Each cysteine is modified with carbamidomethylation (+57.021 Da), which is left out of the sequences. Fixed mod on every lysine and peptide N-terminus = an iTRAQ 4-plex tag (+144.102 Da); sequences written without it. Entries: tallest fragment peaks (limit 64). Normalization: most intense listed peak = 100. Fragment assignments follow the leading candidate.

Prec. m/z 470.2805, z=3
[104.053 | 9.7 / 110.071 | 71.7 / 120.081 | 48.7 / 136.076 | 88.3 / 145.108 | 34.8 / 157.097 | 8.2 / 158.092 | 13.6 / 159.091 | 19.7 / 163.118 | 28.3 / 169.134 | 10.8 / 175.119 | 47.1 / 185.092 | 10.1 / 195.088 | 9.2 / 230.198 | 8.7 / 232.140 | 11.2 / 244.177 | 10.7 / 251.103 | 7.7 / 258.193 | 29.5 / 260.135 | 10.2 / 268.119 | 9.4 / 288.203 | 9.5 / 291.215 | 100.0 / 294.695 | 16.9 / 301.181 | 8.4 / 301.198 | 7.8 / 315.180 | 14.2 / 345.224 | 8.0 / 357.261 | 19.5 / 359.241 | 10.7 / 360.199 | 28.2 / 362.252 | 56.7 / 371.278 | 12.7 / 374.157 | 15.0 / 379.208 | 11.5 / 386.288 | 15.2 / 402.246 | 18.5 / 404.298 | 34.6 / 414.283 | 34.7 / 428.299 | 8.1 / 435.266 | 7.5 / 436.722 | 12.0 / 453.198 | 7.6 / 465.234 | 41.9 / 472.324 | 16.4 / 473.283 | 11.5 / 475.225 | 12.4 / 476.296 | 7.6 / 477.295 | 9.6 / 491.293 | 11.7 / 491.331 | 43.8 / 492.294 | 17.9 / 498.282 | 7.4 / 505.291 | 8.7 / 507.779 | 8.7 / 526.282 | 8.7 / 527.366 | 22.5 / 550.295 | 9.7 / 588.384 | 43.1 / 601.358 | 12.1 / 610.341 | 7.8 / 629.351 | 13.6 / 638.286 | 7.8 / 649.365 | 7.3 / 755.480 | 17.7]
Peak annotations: 291.215 y1 +K | 362.252 y2 +A | 491.293 y3 +E | 498.282 y7²⁺ | 244.177 b1 +V | 301.198 b2 +G | 414.283 b3 +L | 527.366 b4 +L | 755.480 b6 +LD | 345.224 y2-NH3 | 473.283 y3-H2O | 386.288 a3 | 136.076 imm(Y) | 145.108 whole tag
Best candidate: VGLLLDYEAK (very strong, 99%)
Molecular formula: C60[13C]6H109N13[15N]2O18 | Explained intensity: 33% | Backbone bonds with an ion: 8 of 9 | Source protein: SPRY domain-containing protein 4 (Spryd4, Q91WK1) | Protein positions: 151-160

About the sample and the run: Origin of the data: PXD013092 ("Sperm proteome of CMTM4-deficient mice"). The sample was obtained from Mus musculus. Experimental condition: material: sperm; itraq mix: Cmtm4 knockout and wild type. Digestion: trypsin. Tandem mass spectra were obtained on Q Exactive.